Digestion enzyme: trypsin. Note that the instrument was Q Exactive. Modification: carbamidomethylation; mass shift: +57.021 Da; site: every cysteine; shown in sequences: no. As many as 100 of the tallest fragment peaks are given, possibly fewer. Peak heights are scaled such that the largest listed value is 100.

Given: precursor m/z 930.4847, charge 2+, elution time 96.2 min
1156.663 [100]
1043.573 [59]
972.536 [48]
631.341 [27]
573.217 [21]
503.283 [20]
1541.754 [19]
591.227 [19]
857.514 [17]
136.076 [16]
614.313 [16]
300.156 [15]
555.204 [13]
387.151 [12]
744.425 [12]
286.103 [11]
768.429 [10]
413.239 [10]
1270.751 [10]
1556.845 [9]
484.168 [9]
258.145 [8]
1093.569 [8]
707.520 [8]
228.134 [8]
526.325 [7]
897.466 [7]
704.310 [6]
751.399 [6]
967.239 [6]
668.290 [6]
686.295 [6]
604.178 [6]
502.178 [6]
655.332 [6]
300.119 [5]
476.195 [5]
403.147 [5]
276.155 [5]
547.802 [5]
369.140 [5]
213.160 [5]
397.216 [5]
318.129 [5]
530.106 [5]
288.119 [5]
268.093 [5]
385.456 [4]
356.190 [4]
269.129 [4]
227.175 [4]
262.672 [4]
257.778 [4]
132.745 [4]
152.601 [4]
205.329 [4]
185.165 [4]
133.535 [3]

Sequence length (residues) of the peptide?
17 residues long.

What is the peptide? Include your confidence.
DSTTDAILADIIQNLEK
Conf.: 0.99
Runners-up: none found

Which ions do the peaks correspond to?
1156.66 y10
1043.57 y9
972.54 y8
631.34 y5
573.22 b6-H2O
503.28 y4
591.23 b6
857.51 y7
614.31 y5-NH3
300.16 int. DAI
387.15 b4-H2O
744.43 y6
286.10 b3-H2O
413.24 int. DAIL
1556.85 y14
258.15 y2-H2O
228.13 int. NL
704.31 b7
686.30 b7-H2O
502.18 b5-H2O
300.12 int. TTD-H2O
276.16 y2
318.13 int. TTD
288.12 int. TDA
356.19 int. IQN
227.18 int. IL

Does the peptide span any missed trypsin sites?
None.

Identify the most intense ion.
At m/z 1156.663: y10, corresponding to the last 10 residues (LADIIQNLEK), charge 1+.

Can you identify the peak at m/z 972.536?
m/z 972.536 represents y8, namely the last 8 residues (DIIQNLEK), charge 1+.